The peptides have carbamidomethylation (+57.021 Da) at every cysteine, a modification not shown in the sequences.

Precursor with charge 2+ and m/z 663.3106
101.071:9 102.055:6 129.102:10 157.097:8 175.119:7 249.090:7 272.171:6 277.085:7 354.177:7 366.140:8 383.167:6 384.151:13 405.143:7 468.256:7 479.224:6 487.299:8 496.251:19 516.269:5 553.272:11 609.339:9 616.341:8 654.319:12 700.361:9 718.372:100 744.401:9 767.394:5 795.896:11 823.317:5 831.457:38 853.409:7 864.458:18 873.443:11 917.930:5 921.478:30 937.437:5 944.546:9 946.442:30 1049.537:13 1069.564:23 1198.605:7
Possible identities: {"M(+15.99)EQGPLTGSYAR": 0.99}
PTMs: oxidation on M1
Elemental formula: C55H88N16O20S
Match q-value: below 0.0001
Precursor neutral mass: 1324.607 Da
Residues the ladder does not order: M1-E2, P5-L6, S9-A11
Peak identities:
immonium Q: 101.071
immonium E: 102.055
y1: 175.119
a2: 249.090
b2: 277.085
b3: 405.143
y4-NH3: 479.224
y4: 496.251
y10-H2O²⁺: 516.269
y5: 553.272
y6: 654.319
b9-CH4SO: 853.409
y8: 864.458
y9: 921.478
y10: 1049.537

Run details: Proteolysis: trypsin. Setup: Orbitrap Exploris 480, HCD.